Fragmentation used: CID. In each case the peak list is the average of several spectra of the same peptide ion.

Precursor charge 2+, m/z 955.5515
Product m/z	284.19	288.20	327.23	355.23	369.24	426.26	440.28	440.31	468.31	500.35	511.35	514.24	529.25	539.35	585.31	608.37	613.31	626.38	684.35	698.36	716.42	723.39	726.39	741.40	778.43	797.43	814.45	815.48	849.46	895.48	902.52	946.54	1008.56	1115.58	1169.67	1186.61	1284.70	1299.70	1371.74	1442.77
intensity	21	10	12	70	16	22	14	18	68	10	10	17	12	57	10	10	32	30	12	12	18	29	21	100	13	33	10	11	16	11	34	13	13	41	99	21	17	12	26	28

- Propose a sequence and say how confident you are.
  LVAAIASDPGLSVTDLVLR
Certainty: 99%

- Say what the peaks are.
  288.20 = y2+; 500.35 = y4+; 716.42 = y6+; 815.48 = y7+; 902.52 = y8+; 1169.67 = y11+; 1284.70 = y12+; 1371.74 = y13+; 1442.77 = y14+; 778.43 = y15++; 849.46 = y17++; 284.19 = b3+; 355.23 = b4+; 468.31 = b5+; 539.35 = b6+; 626.38 = b7+; 741.40 = b8+; 895.48 = b10+; 1008.56 = b11+; 608.37 = b7-H2O+; 723.39 = b8-H2O+; 327.23 = a4+; 440.31 = a5+; 511.35 = a6+; 946.54 = p-H2O++

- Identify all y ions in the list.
  y2, y4, y6, y7, y8, y11, y12, y13, y14, y15 and y17.

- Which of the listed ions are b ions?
  b3, b4, b5, b6, b7, b8, b10 and b11.

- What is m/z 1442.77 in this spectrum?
  m/z 1442.77 is identified as y14+, representing the last 14 residues (ASDPGLSVTDLVLR), charge 1+.